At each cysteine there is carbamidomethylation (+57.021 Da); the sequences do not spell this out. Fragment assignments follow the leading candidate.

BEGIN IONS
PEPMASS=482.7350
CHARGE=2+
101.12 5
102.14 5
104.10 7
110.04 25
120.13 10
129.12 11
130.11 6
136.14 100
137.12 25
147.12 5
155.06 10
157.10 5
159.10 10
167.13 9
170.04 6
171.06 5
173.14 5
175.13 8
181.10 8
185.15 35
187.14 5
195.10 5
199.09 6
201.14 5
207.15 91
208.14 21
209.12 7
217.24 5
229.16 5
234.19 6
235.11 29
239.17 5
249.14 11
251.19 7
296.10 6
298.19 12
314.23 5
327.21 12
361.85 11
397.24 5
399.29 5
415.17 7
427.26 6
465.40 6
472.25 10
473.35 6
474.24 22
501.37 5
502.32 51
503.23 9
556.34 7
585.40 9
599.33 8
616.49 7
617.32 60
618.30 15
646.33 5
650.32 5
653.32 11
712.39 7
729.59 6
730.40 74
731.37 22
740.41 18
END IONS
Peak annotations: {"185.15": "y1", "314.23": "y2", "415.17": "y3", "502.32": "y4", "617.32": "y5", "730.40": "y6", "235.11": "b2", "167.13": "y1-H2O", "296.10": "y2-H2O", "397.24": "y3-H2O", "599.33": "y5-H2O", "712.39": "y6-H2O", "217.24": "b2-H2O", "207.15": "a2", "136.14": "Imm-Y", "503.23": "y4 M+1", "618.30": "y5 M+1", "731.37": "y6 M+1"}
Likeliest peptide: AYLDSTER(+10.01) (very strong)
PTMs: a heavy SILAC label on R8
Elemental formula: C34[13C]6H63N7[15N]4O16
Error: +1.8 ppm
Explained intensity: 57%
Precursor neutral mass: 963.455 Da
Order not shown by the fragments: A1-Y2

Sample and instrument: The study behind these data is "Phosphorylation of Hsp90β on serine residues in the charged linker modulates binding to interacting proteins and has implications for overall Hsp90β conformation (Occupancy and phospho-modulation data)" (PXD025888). Sample origin: Homo sapiens. Which instrument? Orbitrap Fusion. Expect fragment mass errors of up to 0.5 m/z.